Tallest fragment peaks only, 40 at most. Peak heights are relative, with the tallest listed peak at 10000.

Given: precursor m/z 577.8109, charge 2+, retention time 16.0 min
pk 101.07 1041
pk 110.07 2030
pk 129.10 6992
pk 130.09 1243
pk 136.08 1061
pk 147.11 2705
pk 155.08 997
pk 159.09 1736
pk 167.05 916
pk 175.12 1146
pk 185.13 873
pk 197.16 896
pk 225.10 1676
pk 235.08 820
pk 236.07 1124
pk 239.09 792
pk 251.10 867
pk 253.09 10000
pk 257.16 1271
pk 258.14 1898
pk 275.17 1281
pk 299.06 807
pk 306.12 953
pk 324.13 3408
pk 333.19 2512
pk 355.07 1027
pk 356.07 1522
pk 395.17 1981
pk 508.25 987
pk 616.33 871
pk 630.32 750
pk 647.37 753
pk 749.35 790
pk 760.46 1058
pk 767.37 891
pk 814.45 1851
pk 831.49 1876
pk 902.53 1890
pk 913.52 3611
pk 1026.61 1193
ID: DHAALTASIQK
Assignment confidence: 0.99
Could also be: nothing close
Mods: none
Mass error: -1.6 ppm
Explained intensity: 66%
Cleavages seen: 7 of 10
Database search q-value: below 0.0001
Protein: Flagellar associated protein (CHLRE_03g145387v5, A0A2K3DV98)
Species: Chlamydomonas reinhardtii
Precursor neutral mass: 1153.607 Da
Order taken from the database: D1-H2, T6-S8
Assigned peaks:
mz,ion
253.09,b2
129.10,y1-H2O
324.13,b3
147.11,y1
110.07,Imm-H
395.17,b4
258.14,y2-NH3
902.53,y9
831.49,y8
225.10,a2
275.17,y2
257.16,y2-H2O
130.09,y1-NH3
760.46,y7
101.07,Imm-Q
508.25,b5
306.12,b3-H2O
767.37,b8
185.13,internal-AL
235.08,b2-H2O
749.35,b8-H2O
647.37,y6

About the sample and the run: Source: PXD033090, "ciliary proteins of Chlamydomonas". Sampled organism(s): Chlamydomonas reinhardtii. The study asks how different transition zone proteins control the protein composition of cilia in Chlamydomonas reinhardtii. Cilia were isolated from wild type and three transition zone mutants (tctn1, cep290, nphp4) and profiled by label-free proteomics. Sample details: strain: 21gr (CC-1690, mt+); genotype: wild type; material: cilia. Digestion protease: trypsin. Spectra from Q Exactive HF, fragmentation method HCD.